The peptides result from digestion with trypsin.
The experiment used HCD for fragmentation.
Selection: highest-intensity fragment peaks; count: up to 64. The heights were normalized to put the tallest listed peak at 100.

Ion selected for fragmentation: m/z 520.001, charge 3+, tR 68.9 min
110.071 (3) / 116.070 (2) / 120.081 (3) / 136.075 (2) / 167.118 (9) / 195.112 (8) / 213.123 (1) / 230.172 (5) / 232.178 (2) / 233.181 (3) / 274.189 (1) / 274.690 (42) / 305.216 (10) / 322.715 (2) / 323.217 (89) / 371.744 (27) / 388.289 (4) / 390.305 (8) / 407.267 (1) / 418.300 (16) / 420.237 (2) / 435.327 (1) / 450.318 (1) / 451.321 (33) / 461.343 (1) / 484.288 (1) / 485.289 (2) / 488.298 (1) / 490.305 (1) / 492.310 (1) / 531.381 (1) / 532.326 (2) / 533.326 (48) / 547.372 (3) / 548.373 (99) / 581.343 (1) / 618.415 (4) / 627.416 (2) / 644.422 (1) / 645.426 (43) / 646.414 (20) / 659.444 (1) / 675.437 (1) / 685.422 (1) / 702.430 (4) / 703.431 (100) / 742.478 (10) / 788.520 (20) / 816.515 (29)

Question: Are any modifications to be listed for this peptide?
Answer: Yes - a TMTpro tag on the N-terminus and a TMTpro tag on K9.

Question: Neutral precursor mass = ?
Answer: M = (m/z − 1.00728) × 3 = 1556.981 Da.

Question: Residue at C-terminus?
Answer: K (lysine).

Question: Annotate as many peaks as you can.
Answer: {"b4": 703.43, "y2": 548.37, "y3 2+": 323.22, "b2": 533.33, "y3": 645.43, "y2 2+": 274.69, "y1": 451.32, "b5": 816.52, "y4 2+": 371.74, "a5": 788.52, "b3": 646.41, "b1": 418.30, "y4": 742.48, "whole tag": 305.22, "internal-PP-CO": 167.12, "a1": 390.31, "internal-PP": 195.11, "a3": 618.42, "y3-H2O": 627.42, "a4": 675.44, "b4-H2O": 685.42}

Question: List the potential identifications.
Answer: {"(+304.21)-IDIGLPPPK(+304.21)": "confident, 99%"}

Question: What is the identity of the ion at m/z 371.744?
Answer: m/z 371.744 represents y4 2+, namely the last 4 residues (PPPK), charge 2+.